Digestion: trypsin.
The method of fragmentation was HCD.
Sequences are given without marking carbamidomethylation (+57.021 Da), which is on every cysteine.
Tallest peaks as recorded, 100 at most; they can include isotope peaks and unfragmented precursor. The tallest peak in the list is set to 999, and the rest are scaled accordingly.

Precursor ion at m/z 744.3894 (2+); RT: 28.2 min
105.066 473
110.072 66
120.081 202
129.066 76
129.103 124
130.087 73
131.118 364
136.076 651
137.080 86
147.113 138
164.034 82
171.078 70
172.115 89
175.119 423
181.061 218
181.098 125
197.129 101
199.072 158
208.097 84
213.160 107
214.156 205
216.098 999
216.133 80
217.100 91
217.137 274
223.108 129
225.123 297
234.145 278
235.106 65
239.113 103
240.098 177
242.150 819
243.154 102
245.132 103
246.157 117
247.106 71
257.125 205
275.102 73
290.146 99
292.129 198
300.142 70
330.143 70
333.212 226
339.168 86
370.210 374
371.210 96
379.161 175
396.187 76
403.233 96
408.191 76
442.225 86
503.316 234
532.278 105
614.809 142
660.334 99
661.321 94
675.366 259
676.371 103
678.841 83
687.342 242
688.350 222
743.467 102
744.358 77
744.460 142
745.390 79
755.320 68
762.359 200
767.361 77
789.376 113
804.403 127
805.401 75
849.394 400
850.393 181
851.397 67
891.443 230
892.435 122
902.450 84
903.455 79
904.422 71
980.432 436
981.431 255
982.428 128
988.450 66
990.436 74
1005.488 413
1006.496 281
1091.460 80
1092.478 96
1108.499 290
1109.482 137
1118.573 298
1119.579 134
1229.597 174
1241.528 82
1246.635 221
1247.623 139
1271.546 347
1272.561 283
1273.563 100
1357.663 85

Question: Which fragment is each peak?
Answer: y1 147.113 | y2 234.145 | y3 333.212 | y5 503.316 | y7 675.366 | y8 804.403 | y9 891.443 | y10 1005.488 | y11 1118.573 | y12 1246.635 | b2 242.150 | b3 370.210 | y1-H2O 129.103 | y1-NH3 130.087 | y2-H2O 216.133 | y10-NH3 988.450 | y12-NH3 1229.597 | y12-H2O 2+ 614.809 | y13-NH3 1357.663 | y13-H2O 2+ 678.841 | b2-NH3 225.123 | a2 214.156 | b2 13C 243.154 | b3 13C 371.210 | y7 13C 676.371 | y8 13C 805.401 | y10 13C 1006.496 | y11 13C 1119.579

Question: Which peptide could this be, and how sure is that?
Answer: IQQINSEGDGLVSK
Confidence: confident

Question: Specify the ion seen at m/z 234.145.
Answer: Peak m/z 234.145 -> y2: the last 2 residues (SK), charge 1+.

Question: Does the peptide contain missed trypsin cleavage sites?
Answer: Missed sites: 0.